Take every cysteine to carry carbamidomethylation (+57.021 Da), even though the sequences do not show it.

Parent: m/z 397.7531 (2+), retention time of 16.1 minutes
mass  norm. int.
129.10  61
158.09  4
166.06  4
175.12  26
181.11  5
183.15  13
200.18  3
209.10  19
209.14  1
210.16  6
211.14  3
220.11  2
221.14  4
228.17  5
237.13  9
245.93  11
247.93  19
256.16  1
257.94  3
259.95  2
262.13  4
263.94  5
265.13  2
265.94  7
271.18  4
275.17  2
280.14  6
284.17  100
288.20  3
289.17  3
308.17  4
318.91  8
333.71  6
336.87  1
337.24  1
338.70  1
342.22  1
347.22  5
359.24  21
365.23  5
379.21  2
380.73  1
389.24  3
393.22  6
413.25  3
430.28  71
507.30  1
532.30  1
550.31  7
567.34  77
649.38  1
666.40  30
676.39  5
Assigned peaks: y1 +R = 175.12, y2 +I = 288.20, y3 +A = 359.24, y4 +A = 430.28, y5 +H = 567.34, y5++ = 284.17, y6 +V = 666.40, y6++ = 333.71, b2 +KV = 228.17, b3 +H = 365.23, b5 +AA = 507.30, y1-NH3 = 158.09, y2-NH3 = 271.18, y3-NH3 = 342.22, y4-NH3 = 413.25, y5-NH3 = 550.31, y6-NH3 = 649.38, b2-H2O = 210.16, b2-NH3 = 211.14, b3-H2O = 347.22, a2 = 200.18, a3 = 337.24, parent-NH3++ = 389.24, internal HA-CO = 181.11, internal HA = 209.10, internal VH-CO = 209.14, internal VH = 237.13, internal AAI = 256.16, internal HAA = 280.14, internal VHA = 308.17, internal VHAA = 379.21, internal HAAI = 393.22
Rank 1: KVHAAIR
ID confidence: 99%
Not ruled out: none
Mods: none | Share of listed intensity explained: 74% | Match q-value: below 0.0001

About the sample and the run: Derived from Arabidopsis thaliana. Conditions of this sample: material: seedlings; genotype: expressing LTi6b-GFP; treatment: control bait LTi6b-GFP; time: 10 days old; extract: GFP-Trap immunoprecipitation, on-bead trypsin digest. The digest was prepared with trypsin. Instrument: Q Exactive; fragmentation: HCD.